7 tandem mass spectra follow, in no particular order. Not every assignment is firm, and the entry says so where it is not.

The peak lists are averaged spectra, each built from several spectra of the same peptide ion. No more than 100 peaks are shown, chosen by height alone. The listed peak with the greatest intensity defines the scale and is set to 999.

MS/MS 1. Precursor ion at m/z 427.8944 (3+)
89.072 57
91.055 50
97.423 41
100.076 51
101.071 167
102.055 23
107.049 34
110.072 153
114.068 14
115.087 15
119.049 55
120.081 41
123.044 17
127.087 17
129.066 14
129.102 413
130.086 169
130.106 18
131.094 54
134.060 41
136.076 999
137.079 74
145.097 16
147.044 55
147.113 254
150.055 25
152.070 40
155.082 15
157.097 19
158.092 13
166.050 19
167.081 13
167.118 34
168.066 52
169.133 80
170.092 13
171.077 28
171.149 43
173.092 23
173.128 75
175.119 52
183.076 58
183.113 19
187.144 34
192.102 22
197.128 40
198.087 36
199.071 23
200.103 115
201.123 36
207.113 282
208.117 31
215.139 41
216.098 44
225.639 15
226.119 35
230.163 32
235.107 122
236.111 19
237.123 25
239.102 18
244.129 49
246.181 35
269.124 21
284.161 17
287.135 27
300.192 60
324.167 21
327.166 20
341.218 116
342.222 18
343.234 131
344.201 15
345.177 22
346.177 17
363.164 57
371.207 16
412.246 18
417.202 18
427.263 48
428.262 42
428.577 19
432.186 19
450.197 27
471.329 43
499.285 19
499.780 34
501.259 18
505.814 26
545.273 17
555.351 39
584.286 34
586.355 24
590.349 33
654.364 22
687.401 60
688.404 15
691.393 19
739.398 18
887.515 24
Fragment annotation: 147.113 -> y(1) +K | 246.181 -> y(2) +V | 343.234 -> y(3) +P | 471.329 -> y(4) +K | 586.355 -> y(5) +D | 687.401 -> y(6) +T | 344.201 -> y(6) 2+ | 235.107 -> b(2) +YA | 363.164 -> b(3) +Q | 450.197 -> b(4) +S | 129.102 -> y(1)-H2O | 130.086 -> y(1)-NH3 | 432.186 -> b(4)-H2O | 207.113 -> a(2) | 169.133 -> int. PV-CO | 197.128 -> int. PV | 198.087 -> int. QS-H2O | 200.103 -> int. AQ | 216.098 -> int. QS | 244.129 -> int. DK | 269.124 -> int. AQS-H2O | 287.135 -> int. AQS | 327.166 -> int. TDK-H2O | 345.177 -> int. TDK | 101.071 -> Imm-Q | 136.076 -> Imm-Y | 130.106 -> y(1)-H2O isotope | 137.079 -> Imm-Y isotope | 208.117 -> a(2) isotope | 236.111 -> b(2) isotope | 688.404 -> y(6) isotope
Matches:
1) YAQSL[+31.9898]TDKPVK (almost certain)
Matched intensity: 60%; Source protein: 5-methyltetrahydropteroyltriglutamate--homocysteine methyltransferase (metE, P25665); Location: 539-549; Organism: Escherichia coli; Stretches of unproven order: Y1-A2

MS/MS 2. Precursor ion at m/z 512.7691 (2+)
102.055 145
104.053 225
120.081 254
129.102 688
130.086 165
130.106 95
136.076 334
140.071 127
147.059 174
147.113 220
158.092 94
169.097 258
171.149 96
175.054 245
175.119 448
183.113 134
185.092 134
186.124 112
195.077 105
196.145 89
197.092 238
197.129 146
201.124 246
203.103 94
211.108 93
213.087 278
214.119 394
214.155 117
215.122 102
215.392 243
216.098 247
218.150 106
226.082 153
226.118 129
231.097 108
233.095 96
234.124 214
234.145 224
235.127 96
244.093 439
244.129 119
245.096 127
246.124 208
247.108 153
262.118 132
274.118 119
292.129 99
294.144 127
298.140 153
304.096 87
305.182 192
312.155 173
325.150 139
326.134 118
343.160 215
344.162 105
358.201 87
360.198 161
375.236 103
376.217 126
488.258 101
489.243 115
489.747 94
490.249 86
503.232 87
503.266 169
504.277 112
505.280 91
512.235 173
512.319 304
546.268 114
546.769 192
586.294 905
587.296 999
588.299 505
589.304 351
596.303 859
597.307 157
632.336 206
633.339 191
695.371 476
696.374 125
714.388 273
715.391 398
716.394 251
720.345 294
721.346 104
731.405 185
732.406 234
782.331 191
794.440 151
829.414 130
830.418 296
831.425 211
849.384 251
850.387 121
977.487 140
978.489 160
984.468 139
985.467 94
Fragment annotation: 147.113 -> y(1) +K | 218.150 -> y(2) +A | 305.182 -> y(3) +S | 376.217 -> y(4) +A | 596.303 -> y(6) +GY | 695.371 -> y(7) +V | 794.440 -> y(8) +V | 231.097 -> b(2) +ET | 129.102 -> y(1)-H2O | 130.086 -> y(1)-NH3 | 201.124 -> y(2)-NH3 | 213.087 -> b(2)-H2O | 312.155 -> b(3)-H2O | 102.055 -> a(1) | 203.103 -> a(2) | 292.129 -> int. GYA | 136.076 -> Imm-Y | 130.106 -> y(1)-H2O isotope | 597.307 -> y(6) isotope | 696.374 -> y(7) isotope
Matches:
1) ETVVGYASAK (almost certain)
Matched intensity: 23%; Stretches of unproven order: E1-T2, G5-Y6

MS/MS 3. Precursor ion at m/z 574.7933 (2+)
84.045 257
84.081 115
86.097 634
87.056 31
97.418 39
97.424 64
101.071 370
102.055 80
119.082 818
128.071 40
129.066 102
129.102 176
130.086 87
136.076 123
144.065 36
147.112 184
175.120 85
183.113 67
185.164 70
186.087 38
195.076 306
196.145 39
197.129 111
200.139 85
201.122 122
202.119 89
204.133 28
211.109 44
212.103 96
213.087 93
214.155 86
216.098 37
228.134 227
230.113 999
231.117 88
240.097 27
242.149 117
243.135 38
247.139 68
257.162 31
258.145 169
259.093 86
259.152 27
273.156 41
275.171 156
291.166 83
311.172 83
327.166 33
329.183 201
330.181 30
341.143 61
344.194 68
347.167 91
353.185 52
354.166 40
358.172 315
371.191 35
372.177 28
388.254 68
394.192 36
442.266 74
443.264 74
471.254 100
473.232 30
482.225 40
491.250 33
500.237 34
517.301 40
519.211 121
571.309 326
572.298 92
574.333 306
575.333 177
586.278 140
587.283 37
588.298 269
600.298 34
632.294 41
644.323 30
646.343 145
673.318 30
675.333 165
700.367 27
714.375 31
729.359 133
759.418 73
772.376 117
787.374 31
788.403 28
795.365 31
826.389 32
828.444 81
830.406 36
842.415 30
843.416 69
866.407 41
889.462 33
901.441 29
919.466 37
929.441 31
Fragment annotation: 147.112 -> y(1) +K | 275.171 -> y(2) +Q | 919.466 -> y(7) | 230.113 -> b(2) +TQ | 358.172 -> b(3) +Q | 471.254 -> b(4) +I | 600.298 -> b(5) +E | 129.102 -> y(1)-H2O | 130.086 -> y(1)-NH3 | 257.162 -> y(2)-H2O | 258.145 -> y(2)-NH3 | 212.103 -> b(2)-H2O | 213.087 -> b(2)-NH3 | 341.143 -> b(3)-NH3 | 202.119 -> a(2) | 443.264 -> a(4) | 572.298 -> a(5) | 353.185 -> int. QIE-H2O | 354.166 -> int. IEE-H2O | 371.191 -> int. QIE | 372.177 -> int. IEE | 500.237 -> int. QIEE | 84.045 -> Imm-E-H2O | 84.081 -> Imm-K-NH3 | 86.097 -> Imm-L/I | 101.071 -> Imm-Q | 102.055 -> Imm-E | 231.117 -> b(2) isotope | 259.152 -> y(2)-NH3 isotope
Matches:
1) TQQIEEL[+31.9898]QK (almost certain)
Matched intensity: 41%; Source protein: Isocitrate lyase (aceA, P0A9G6); Location: 5-13; Organism: Escherichia coli; Stretches of unproven order: T1-Q2, E6-L7

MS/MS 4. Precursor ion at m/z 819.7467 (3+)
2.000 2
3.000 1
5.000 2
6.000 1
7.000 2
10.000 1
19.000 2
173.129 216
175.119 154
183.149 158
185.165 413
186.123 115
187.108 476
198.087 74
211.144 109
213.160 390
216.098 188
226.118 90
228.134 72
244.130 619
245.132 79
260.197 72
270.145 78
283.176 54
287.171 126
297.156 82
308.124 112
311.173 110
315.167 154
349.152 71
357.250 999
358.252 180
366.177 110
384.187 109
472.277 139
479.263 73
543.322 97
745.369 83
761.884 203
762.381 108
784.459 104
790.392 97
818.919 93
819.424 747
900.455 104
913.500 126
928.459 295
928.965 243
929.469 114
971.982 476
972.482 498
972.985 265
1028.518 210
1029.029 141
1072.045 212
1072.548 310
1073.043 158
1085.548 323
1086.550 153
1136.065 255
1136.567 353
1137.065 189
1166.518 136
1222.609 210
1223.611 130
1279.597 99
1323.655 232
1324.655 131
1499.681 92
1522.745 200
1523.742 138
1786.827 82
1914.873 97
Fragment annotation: 260.197 -> y(2) +IK | 357.250 -> y(3) +P | 472.277 -> y(4) +D | 784.459 -> y(8) | 913.500 -> y(9) +Q[+0.9840] | 1028.518 -> y(10) +D | 1085.548 -> y(11) +G | 1222.609 -> y(12) +H | 1323.655 -> y(13) +T | 1522.745 -> y(15) +AQ | 761.884 -> y(15) 2+ | 928.459 -> y(18) 2+ +GYI | 971.982 -> y(19) 2+ +S | 1072.045 -> y(21) 2+ +SL | 1136.065 -> y(23) 2+ +GA | 187.108 -> b(2) +SV | 244.130 -> b(3) +G | 315.167 -> b(4) +A | 226.118 -> b(3)-H2O | 297.156 -> b(4)-H2O | 384.187 -> b(5)-H2O | 287.171 -> a(4) | 183.149 -> int. PI-CO | 198.087 -> int. GAS-H2O | 211.144 -> int. PI | 216.098 -> int. GAS | 228.134 -> int. VGA | 308.124 -> int. SGY | 245.132 -> b(3) isotope | 358.252 -> y(3) isotope | 762.381 -> y(15) 2+ isotope | 928.965 -> y(18) 2+ isotope | 929.469 -> y(18) 2+ 2nd isotope | 972.482 -> y(19) 2+ isotope | 972.985 -> y(19) 2+ 2nd isotope | 1072.548 -> y(21) 2+ isotope | 1073.043 -> y(21) 2+ 2nd isotope | 1086.550 -> y(11) isotope | 1136.567 -> y(23) 2+ isotope | 1137.065 -> y(23) 2+ 2nd isotope | 1223.611 -> y(12) isotope | 1324.655 -> y(13) isotope | 1523.742 -> y(15) isotope
Matches:
1) SVGASLSGYIAQTHGDQ[+0.9840]GLAADPIK (almost certain)
Matched intensity: 72%; Source protein: Glutamate synthase [NADPH] large chain (gltB, P09831); Location: 1243-1267; Organism: Escherichia coli; Stretches of unproven order: S1-V2, S5-L6, G8-I10, A11-Q12, G18-A21, I24-K25

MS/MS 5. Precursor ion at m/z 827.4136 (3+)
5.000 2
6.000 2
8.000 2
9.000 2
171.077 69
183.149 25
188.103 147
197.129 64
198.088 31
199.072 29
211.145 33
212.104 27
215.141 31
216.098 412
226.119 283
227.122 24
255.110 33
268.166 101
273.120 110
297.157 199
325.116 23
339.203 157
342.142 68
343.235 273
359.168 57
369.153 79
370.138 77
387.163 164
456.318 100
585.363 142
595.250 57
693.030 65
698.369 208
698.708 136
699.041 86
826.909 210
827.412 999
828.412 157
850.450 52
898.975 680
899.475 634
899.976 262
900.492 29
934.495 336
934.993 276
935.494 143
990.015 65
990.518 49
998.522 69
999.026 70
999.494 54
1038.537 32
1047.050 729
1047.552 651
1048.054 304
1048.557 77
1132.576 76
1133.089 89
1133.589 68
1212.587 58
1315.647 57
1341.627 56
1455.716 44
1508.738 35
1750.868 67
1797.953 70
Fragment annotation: 343.235 -> y(3) +PVK | 456.318 -> y(4) +L | 585.363 -> y(5) +E | 1315.647 -> y(12) | 850.450 -> y(16) 2+ | 898.975 -> y(17) 2+ +P | 934.495 -> y(18) 2+ +A | 216.098 -> b(2) +NT | 273.120 -> b(3) +G | 387.163 -> b(4) +N | 990.015 -> y(19)-H2O 2+ | 1038.537 -> y(20)-H2O 2+ | 198.088 -> b(2)-H2O | 199.072 -> b(2)-NH3 | 255.110 -> b(3)-H2O | 369.153 -> b(4)-H2O | 370.138 -> b(4)-NH3 | 595.250 -> b(6)-H2O | 188.103 -> a(2) | 359.168 -> a(4) | 827.412 -> p 3+ | 183.149 -> int. LP-CO | 197.129 -> int. PV | 211.145 -> int. LP | 212.104 -> int. NP | 215.141 -> int. TL | 226.119 -> int. APG | 227.122 -> int. APG isotope | 899.475 -> y(17) 2+ isotope | 899.976 -> y(17) 2+ 2nd isotope | 900.492 -> y(17) 2+ 3rd isotope | 934.993 -> y(18) 2+ isotope | 935.494 -> y(18) 2+ 2nd isotope | 990.518 -> y(19)-H2O 2+ isotope
Matches:
1) NTGNPQ[+0.9840]APGTLIGASRDEDELPVK (more likely than not)
2) NTGN[+0.9840]PQAPGTLIGASRDEDELPVK (less likely)
Same sequence; the site is what is uncertain.
Source protein: Bifunctional aspartokinase/homoserine dehydrogenase 1 (thrA, P00561); Location: 284-307; Organism: Escherichia coli

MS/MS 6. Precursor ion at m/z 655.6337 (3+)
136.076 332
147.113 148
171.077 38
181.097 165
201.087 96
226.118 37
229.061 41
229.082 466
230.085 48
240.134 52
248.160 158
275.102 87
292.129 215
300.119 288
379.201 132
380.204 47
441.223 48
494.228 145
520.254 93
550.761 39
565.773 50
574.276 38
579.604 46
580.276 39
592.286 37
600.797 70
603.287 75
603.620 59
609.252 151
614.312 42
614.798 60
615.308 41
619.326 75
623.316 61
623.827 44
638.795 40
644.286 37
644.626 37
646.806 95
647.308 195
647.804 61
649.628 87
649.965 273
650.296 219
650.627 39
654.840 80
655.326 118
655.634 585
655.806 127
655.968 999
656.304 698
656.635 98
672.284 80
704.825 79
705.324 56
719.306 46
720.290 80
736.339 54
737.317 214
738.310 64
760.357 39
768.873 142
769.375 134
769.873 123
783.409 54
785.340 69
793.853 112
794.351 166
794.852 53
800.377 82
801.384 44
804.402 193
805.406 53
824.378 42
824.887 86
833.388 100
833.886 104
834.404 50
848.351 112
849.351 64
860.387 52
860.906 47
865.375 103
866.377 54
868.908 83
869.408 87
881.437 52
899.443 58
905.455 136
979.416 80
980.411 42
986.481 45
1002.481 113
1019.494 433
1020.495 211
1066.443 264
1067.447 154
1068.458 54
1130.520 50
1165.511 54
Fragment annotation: 147.113 -> y(1) +K | 248.160 -> y(2) +T | 379.201 -> y(3) +M | 494.228 -> y(4) +D | 609.252 -> y(5) +D | 737.317 -> y(6) +Q | 865.375 -> y(7) +Q | 979.416 -> y(8) +N | 1066.443 -> y(9) +S | 1165.511 -> y(10) +V | 647.308 -> y(11) 2+ +K | 704.825 -> y(12) 2+ +D | 768.873 -> y(13) 2+ +K | 833.388 -> y(14) 2+ +E | 868.908 -> y(15) 2+ +A | 579.604 -> y(15) 3+ | 603.287 -> y(16) 3+ +A | 229.082 -> b(2) +[+27.9949]-EA | 300.119 -> b(3) +A | 672.284 -> b(6) +EKD | 800.377 -> b(7) +K | 899.443 -> b(8) +V | 986.481 -> b(9) +S | 550.761 -> b(10) 2+ +N | 614.798 -> b(11) 2+ +Q | 736.339 -> b(13) 2+ +QD | 793.853 -> b(14) 2+ +D | 181.097 -> y(3)-H2O 2+ | 719.306 -> y(6)-H2O | 720.290 -> y(6)-NH3 | 848.351 -> y(7)-NH3 | 638.795 -> y(11)-NH3 2+ | 760.357 -> y(13)-NH3 2+ | 824.378 -> y(14)-H2O 2+ | 824.887 -> y(14)-NH3 2+ | 860.387 -> y(15)-NH3 2+ | 881.437 -> b(8)-H2O | 441.223 -> b(8)-H2O 2+ | 785.340 -> b(14)-NH3 2+ | 201.087 -> a(2) | 644.286 -> a(6) | 649.628 -> p-H2O 3+ | 649.965 -> p-NH3 3+ | 655.634 -> p 3+ | 230.085 -> b(2) isotope | 380.204 -> y(3) isotope | 603.620 -> y(16) 3+ isotope | 615.308 -> b(11) 2+ isotope | 647.804 -> y(11) 2+ isotope | 650.296 -> p-NH3 3+ isotope | 650.627 -> p-NH3 3+ 2nd isotope | 655.968 -> p 3+ isotope | 656.304 -> p 3+ 2nd isotope | 656.635 -> p 3+ 3rd isotope | 705.324 -> y(12) 2+ isotope | 738.310 -> y(6) isotope | 769.375 -> y(13) 2+ isotope | 769.873 -> y(13) 2+ 2nd isotope | 794.351 -> b(14) 2+ isotope | 794.852 -> b(14) 2+ 2nd isotope | 801.384 -> b(7) isotope | 833.886 -> y(14) 2+ isotope | 849.351 -> y(7)-NH3 isotope | 866.377 -> y(7) isotope | 869.408 -> y(15) 2+ isotope | 980.411 -> y(8) isotope | 1067.447 -> y(9) isotope | 1068.458 -> y(9) 2nd isotope
Matches:
1) [+27.9949]-EAAEKDKVSNQQDDMTK (almost certain)
Matched intensity: 74%; Source protein: Translation initiation factor IF-2 (infB, P0A705); Location: 151-167; Organism: Escherichia coli; Stretches of unproven order: none

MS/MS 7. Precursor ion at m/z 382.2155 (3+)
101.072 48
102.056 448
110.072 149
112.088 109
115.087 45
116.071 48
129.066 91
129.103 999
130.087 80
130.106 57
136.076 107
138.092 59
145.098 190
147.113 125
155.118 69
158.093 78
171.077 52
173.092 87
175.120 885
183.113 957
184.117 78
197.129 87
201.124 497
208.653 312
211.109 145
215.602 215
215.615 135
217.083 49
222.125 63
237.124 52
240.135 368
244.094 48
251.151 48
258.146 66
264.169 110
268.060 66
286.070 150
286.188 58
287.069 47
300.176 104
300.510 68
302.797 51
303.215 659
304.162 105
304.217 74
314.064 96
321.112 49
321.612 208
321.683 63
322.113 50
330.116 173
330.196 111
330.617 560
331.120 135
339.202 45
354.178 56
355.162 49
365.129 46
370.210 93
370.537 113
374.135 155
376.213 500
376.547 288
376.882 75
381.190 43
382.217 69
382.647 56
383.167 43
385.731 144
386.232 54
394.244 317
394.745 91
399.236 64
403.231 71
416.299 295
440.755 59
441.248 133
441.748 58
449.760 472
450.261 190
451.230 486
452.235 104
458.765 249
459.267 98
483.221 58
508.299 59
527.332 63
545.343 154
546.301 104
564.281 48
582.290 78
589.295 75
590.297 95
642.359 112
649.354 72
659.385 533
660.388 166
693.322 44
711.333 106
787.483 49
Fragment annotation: 175.120 -> y(1) +R | 303.215 -> y(2) +K | 416.299 -> y(3) +I | 208.653 -> y(3) 2+ | 545.343 -> y(4) +E | 659.385 -> y(5) +N | 330.196 -> y(5) 2+ | 787.483 -> y(6) +K | 394.244 -> y(6) 2+ | 458.765 -> y(7) 2+ +E | 508.299 -> y(8) 2+ +V | 339.202 -> y(8) 3+ | 158.093 -> y(1)-NH3 | 286.188 -> y(2)-NH3 | 527.332 -> y(4)-H2O | 264.169 -> y(4)-H2O 2+ | 642.359 -> y(5)-NH3 | 321.683 -> y(5)-NH3 2+ | 385.731 -> y(6)-NH3 2+ | 449.760 -> y(7)-H2O 2+ | 211.109 -> b(2)-H2O | 582.290 -> b(5)-H2O | 711.333 -> b(6)-H2O | 102.056 -> a(1) | 201.124 -> a(2) | 376.213 -> p-H2O 3+ | 382.217 -> p 3+ | 240.135 -> int. EK-H2O | 244.094 -> int. NE | 258.146 -> int. EK | 112.088 -> Imm-R-NH3 | 304.217 -> y(2) isotope | 376.547 -> p-H2O 3+ isotope | 376.882 -> p-H2O 3+ 2nd isotope | 386.232 -> y(6)-NH3 2+ isotope | 394.745 -> y(6) 2+ isotope | 450.261 -> y(7)-H2O 2+ isotope | 459.267 -> y(7) 2+ isotope | 660.388 -> y(5) isotope
Matches:
1) EVEKNEIKR (almost certain)
Matched intensity: 51%; Source protein: Uncharacterized protein YibL (yibL, P0ADK8); Location: 3-11; Organism: Escherichia coli; Stretches of unproven order: none

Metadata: Organism: Escherichia coli. Ions fragmented via HCD.